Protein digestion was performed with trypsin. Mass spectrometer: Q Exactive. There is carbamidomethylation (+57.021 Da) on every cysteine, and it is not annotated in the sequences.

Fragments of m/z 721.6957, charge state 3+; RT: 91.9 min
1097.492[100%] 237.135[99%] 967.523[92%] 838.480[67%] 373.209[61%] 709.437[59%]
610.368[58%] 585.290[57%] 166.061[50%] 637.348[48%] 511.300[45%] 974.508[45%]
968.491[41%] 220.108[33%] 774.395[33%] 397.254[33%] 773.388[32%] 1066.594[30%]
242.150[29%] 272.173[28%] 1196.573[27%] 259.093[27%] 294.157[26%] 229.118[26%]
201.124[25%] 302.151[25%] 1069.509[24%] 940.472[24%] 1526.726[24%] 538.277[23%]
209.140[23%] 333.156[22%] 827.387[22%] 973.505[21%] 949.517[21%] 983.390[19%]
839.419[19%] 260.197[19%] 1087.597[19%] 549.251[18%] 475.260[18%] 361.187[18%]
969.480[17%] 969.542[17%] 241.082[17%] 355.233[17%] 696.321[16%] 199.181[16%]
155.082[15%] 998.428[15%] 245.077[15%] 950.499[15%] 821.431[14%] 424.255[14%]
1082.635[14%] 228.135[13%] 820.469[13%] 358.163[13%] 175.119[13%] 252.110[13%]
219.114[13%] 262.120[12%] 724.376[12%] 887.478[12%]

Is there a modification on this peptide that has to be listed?
No reportable modification.

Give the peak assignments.
y2 = 260.197, y3 = 397.254, y4 = 511.300, y5 = 610.368, y6 = 709.437, y7 = 838.480, y8 = 967.523, y9 = 1066.594, y13 = 1526.726, b2 = 237.135, b3 = 294.157, b5 = 538.277, b6 = 637.348, b7 = 724.376, b10 = 1097.492, b10²⁺ = 549.251, b11 = 1196.573, y7-H2O = 820.469, y8-H2O = 949.517, y8-NH3 = 950.499, y8-H2O²⁺ = 475.260, a2 = 209.140, internal-GP = 155.082, internal-EV-CO = 201.124, internal-EV = 229.118, internal-EE-H2O = 241.082, internal-DE = 245.077, internal-NH = 252.110, internal-EE = 259.093, internal-GPF = 302.151, internal-EEV = 358.163

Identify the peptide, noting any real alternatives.
  VHGPFVSDEEVEEVVNHLK (99%)
Probably co-isolated: FANIDCFDIELNQPDPEK, 3+, precursor 722.33. Ions: b2 = 219.114, b3 = 333.156, y3 = 373.209, y5 = 585.290, y7 = 827.387, y8 = 940.472, b8 = 983.390